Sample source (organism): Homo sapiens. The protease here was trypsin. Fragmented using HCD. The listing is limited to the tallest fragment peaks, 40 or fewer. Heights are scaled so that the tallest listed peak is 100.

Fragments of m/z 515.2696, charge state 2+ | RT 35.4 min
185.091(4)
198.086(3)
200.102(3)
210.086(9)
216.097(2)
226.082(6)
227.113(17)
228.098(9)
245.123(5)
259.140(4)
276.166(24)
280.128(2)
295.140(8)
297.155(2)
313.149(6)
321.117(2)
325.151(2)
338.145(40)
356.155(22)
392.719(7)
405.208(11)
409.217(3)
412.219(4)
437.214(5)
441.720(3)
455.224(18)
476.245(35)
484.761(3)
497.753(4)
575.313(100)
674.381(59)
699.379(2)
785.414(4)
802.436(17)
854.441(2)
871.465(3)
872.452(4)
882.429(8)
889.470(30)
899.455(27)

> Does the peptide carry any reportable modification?
Yes, it has carbamylation on the N-terminus.

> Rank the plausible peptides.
{"(+43.01)-PSQVVAETR": "99%"}

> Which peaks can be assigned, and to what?
y2	276.17
y3	405.21
y4	476.25
y5	575.31
y6	674.38
y7	802.44
y8	889.47
b2	228.10
b3	356.16
b4	455.22
y2-NH3	259.14
y7-NH3	785.41
y7-H2O^2	392.72
y8-H2O	871.47
y8-NH3	872.45
b2-H2O	210.09
b3-H2O	338.15
b4-H2O	437.21
a2	200.10
internal SQ-H2O	198.09
internal SQ	216.10

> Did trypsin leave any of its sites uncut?
None present.

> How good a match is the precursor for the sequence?
Error -0.4 ppm vs. calculated m/z 515.2698.